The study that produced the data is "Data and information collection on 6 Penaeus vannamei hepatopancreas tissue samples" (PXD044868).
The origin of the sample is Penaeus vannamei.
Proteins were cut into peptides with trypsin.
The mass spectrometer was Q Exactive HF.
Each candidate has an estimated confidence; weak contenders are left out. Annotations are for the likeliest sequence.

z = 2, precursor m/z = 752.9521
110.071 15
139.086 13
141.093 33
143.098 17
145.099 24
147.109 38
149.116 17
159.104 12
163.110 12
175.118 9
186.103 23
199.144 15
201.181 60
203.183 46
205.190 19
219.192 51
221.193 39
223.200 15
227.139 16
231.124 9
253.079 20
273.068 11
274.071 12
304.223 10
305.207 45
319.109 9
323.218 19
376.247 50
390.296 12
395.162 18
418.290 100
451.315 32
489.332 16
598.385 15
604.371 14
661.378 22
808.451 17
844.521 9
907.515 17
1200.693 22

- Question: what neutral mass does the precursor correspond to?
  First m/z − 1.00728, then × 2: 1503.890 Da.

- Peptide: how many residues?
  8 residues.

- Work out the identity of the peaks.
  m/z 451.32: y1
m/z 598.39: y2
m/z 844.52: y4
m/z 376.25: b1
m/z 489.33: b2
m/z 661.38: b4
m/z 808.45: b5
m/z 907.52: b6

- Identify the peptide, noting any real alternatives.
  {"[iTRAQ8plex]-ALGDFVFK[iTRAQ8plex]": "confident, 99%"}